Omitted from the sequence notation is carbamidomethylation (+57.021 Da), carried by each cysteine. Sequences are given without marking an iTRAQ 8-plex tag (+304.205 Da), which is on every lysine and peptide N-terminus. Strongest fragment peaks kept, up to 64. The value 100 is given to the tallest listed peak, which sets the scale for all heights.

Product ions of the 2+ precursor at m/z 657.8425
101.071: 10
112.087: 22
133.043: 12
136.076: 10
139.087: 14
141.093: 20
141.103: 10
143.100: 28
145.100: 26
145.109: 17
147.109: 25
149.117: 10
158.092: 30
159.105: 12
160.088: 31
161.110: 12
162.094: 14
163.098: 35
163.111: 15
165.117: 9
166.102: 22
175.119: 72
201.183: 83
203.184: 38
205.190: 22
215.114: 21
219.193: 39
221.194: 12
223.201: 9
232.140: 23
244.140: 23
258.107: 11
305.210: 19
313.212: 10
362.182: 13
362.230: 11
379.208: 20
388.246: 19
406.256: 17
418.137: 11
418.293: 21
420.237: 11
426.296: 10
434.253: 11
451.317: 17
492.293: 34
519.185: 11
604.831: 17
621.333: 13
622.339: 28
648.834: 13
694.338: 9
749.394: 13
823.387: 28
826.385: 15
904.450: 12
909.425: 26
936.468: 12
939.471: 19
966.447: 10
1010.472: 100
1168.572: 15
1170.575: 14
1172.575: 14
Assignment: TCQELFGR
Match confidence: 99%
Runners-up: n/a
Modified residues: only the fixed ones
Precursor error: -0.0 ppm
Bonds covered: 7 of 7
Source protein: uroporphyrinogen-III C-methyltransferase (hemD, B0JGU3)
Location: 475-482
Stretches of unproven order: none
Assignments: 175.119 y1, 492.293 y4, 158.092 y1-NH3, 823.387 b4, 909.425 y7, 232.140 y2, 112.087 imm. R-NH3, 215.114 y2-NH3, 379.208 y3, 305.210 whole tag, 406.256 b1, 362.182 y3-NH3, 648.834 precursor-H2O++, 621.333 y5, 749.394 y6, 936.468 b5, 133.043 imm. C(cam), 418.137 int CQE, 101.071 imm. Q, 694.338 b3

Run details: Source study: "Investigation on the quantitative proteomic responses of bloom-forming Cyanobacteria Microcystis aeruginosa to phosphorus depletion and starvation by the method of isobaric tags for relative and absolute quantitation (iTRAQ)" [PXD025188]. The sample originates from Microcystis aeruginosa. Conditions of this sample: strain: FACHB-905; material: cells; medium: BG-11 with varied phosphorus; time: 7 days; mixed conditions: phosphorus 5.4 mg/L (2 replicates), 0.054 mg/L (3 replicates), 0 mg/L (3 replicates); fraction: SCX fraction 6. The proteins were cleaved with trypsin. Spectra from Q Exactive HF, fragmentation method HCD.